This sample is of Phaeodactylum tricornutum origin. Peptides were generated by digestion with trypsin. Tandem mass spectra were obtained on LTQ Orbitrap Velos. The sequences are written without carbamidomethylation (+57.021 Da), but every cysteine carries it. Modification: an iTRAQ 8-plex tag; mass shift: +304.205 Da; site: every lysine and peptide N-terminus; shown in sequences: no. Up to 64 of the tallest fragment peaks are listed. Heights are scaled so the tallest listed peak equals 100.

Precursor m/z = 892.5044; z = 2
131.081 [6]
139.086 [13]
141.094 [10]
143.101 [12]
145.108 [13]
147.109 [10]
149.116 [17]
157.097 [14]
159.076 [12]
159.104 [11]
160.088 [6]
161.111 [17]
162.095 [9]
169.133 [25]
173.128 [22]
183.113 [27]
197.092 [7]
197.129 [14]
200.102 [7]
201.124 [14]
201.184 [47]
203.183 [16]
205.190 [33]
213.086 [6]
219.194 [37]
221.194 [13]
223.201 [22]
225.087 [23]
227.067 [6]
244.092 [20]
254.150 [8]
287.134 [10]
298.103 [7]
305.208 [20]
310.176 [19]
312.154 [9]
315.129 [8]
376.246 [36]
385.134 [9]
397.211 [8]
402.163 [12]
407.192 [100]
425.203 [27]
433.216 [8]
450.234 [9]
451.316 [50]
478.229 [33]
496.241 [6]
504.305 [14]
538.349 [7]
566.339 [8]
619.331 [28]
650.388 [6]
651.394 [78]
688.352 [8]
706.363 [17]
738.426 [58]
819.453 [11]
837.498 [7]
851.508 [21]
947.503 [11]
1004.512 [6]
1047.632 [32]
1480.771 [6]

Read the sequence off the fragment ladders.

Precursor m/z 892.5044, charge 2+, neutral mass 1782.994 Da.

In the y series, reading runs from the C-terminus and begins at water plus a proton (19.018):
y1 451.316: +432.298 = K(+304.21)
y2 566.339: +115.023 = D
y? 837.498: +271.159 = residues left unassigned
Intact peptide (MH+) less the final y ion: 946.50 = residues left unassigned

Reading the b ions from the N-terminus, with a proton (1.007) as the start:
b1 376.246: +375.239 = A with the terminal +304.21
b2 504.305: +128.059 = Q
b3 619.331: +115.026 = D
b4 706.363: +87.032 = S
b5 819.453: +113.090 = L/I
b6 947.503: +128.050 = Q
b7 1004.512: +57.009 = G

Given the precursor mass, the b ion at 1004.512 and the y ion at 566.339 break bonds that are 214.16 apart: residues left unassigned

Sequence with mass gaps: AQDSLQG<214.16>DK. Any L could be I.

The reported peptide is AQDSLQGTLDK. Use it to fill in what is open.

214.16: TL, 214.132 by calculation
Total: 1782.994 Da calculated, 1782.994 Da from the precursor.

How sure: almost certain, 99%
Fragment assignments:
  305.208 intact tag
  376.246 b1
  451.316 y1
  504.305 b2
  566.339 y2
  619.331 b3
  688.352 b4-H2O
  706.363 b4
  819.453 b5
  837.498 y5
  947.503 b6
  1004.512 b7